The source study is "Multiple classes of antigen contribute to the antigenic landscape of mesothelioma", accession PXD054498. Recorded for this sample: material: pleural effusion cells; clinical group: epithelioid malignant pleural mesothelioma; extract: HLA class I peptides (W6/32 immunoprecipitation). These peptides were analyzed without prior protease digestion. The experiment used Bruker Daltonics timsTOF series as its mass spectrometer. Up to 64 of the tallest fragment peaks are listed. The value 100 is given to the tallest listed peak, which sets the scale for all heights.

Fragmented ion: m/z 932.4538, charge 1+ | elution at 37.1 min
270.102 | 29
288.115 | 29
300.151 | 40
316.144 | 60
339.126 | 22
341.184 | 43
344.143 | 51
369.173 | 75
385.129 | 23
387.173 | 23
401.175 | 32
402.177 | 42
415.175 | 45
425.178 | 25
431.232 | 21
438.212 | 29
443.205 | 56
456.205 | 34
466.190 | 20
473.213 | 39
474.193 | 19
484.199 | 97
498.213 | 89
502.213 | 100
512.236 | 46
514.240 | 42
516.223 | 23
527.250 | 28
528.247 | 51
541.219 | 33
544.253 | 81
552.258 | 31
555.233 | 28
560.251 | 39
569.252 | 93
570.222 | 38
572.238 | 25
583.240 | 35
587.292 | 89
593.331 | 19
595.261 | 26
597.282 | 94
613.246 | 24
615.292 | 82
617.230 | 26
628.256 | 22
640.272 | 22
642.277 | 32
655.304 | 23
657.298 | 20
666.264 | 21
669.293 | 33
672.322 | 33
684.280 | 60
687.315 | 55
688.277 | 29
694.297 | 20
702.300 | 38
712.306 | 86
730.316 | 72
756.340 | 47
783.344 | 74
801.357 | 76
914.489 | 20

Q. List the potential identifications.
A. GETVDLDAL (very likely, 95%)

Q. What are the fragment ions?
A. b3 at 288.115, y3-H2O at 300.151, internal-TVD at 316.144, internal-DLD at 344.143, b4-H2O at 369.173, internal-DLDA at 415.175, internal-VDLD at 443.205, b5-H2O at 484.199, b5 at 502.213, a6 at 587.292, b6-H2O at 597.282, b6 at 615.292, b7-H2O at 712.306, b7 at 730.316, b8-H2O at 783.344, b8 at 801.357